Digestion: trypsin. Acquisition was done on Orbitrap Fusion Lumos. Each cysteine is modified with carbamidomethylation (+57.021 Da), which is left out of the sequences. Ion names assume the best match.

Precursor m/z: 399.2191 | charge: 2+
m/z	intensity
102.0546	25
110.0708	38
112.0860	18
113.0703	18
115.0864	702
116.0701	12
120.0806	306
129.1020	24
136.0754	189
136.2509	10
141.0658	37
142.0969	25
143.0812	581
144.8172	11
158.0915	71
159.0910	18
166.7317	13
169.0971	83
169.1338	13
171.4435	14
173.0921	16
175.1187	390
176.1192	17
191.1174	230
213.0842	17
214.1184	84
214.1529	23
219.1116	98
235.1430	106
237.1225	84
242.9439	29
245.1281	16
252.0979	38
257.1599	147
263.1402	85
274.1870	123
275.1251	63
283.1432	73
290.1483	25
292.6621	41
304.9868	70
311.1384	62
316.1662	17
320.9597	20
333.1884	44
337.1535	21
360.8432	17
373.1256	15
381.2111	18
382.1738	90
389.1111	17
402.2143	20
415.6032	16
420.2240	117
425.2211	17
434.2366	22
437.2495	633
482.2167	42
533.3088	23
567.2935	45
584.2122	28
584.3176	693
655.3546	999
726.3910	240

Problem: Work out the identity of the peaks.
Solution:
mz,ion
112.0860,imm. R-NH3
115.0864,a2
120.0806,imm. F
136.0754,imm. Y
143.0812,b2
158.0915,y1-NH3
175.1187,y1
191.1174,internal AF-CO
214.1184,b3
219.1116,internal AF
235.1430,internal YV-CO
257.1599,y2-NH3
263.1402,internal YV
274.1870,y2
283.1432,internal FY-CO
290.1483,internal AAF
292.6621,y4²⁺
311.1384,internal FY
382.1738,internal AFY
420.2240,y3-NH3
437.2495,y3
567.2935,y4-NH3
584.3176,y4
655.3546,y5
726.3910,y6

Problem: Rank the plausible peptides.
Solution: AAAFYVR
Certainty: 99%

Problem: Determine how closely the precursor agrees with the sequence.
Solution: The calculated m/z is 399.2189, so the error is +0.6 ppm.

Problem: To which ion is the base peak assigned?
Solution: That's y5 at m/z 655.3546, in other words the last 5 residues (AFYVR), charge 1+.

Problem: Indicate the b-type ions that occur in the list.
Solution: b2 and b3.

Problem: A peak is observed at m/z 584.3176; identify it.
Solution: The peak at m/z 584.3176 belongs to y4, i.e. the last 4 residues (FYVR), charge 1+.